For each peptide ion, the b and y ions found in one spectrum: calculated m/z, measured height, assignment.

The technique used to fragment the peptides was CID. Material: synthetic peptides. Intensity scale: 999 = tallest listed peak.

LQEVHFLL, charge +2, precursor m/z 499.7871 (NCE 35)
pico 242.150 intens. 396 b2+
pico 245.186 intens. 111 y2+
pico 371.193 intens. 111 b3+
pico 377.698 intens. 254 b6++
pico 379.216 intens. 48 y6++
pico 392.254 intens. 48 y3+
pico 434.240 intens. 999 b7++
pico 443.245 intens. 143 y7++
pico 470.261 intens. 79 b4+
pico 529.313 intens. 159 y4+
pico 607.320 intens. 127 b5+
pico 628.382 intens. 159 y5+
pico 754.388 intens. 238 b6+
pico 757.424 intens. 919 y6+
pico 867.472 intens. 571 b7+
pico 885.483 intens. 63 y7+

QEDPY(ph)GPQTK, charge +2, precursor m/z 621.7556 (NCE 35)
pico 248.160 intens. 20 y2+
pico 258.108 intens. 20 b2+
pico 373.135 intens. 40 b3+
pico 435.691 intens. 999 y7++
pico 473.272 intens. 30 y4+
pico 493.205 intens. 150 y8++
pico 530.293 intens. 130 y5+
pico 773.323 intens. 20 y6+
pico 870.376 intens. 260 y7+
pico 985.403 intens. 80 y8+

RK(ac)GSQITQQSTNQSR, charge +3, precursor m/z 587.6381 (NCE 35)
pico 175.119 intens. 10 y1+
pico 262.151 intens. 60 y2+
pico 300.167 intens. 10 b5++
pico 346.670 intens. 30 y6++
pico 356.709 intens. 50 b6++
pico 384.235 intens. 20 b3+
pico 390.210 intens. 50 y3+
pico 407.233 intens. 150 b7++
pico 410.699 intens. 60 y7++
pico 471.267 intens. 190 b4+
pico 474.728 intens. 90 y8++
pico 504.252 intens. 110 y4+
pico 525.252 intens. 120 y9++
pico 535.291 intens. 490 b9++
pico 578.807 intens. 999 b10++
pico 581.794 intens. 500 y10++
pico 599.326 intens. 80 b5+
pico 605.300 intens. 220 y5+
pico 629.331 intens. 110 b11++
pico 645.823 intens. 40 y11++
pico 686.352 intens. 90 b12++
pico 689.339 intens. 20 y12++
pico 692.332 intens. 300 y6+
pico 712.410 intens. 210 b6+
pico 717.850 intens. 10 y13++
pico 750.382 intens. 180 b13++
pico 793.898 intens. 40 b14++
pico 802.903 intens. 40 y14++
pico 813.458 intens. 80 b7+
pico 820.391 intens. 140 y7+
pico 941.516 intens. 50 b8+
pico 948.449 intens. 70 y8+
pico 1049.497 intens. 30 y9+
pico 1069.575 intens. 20 b9+

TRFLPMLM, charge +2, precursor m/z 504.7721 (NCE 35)
pico 150.058 intens. 80 y1+
pico 258.156 intens. 20 b2+
pico 263.142 intens. 120 y2+
pico 373.705 intens. 20 b6++
pico 405.224 intens. 10 b3+
pico 430.247 intens. 999 b7++
pico 491.236 intens. 440 y4+
pico 518.309 intens. 480 b4+
pico 746.402 intens. 230 b6+
pico 751.388 intens. 30 y6+
pico 859.486 intens. 529 b7+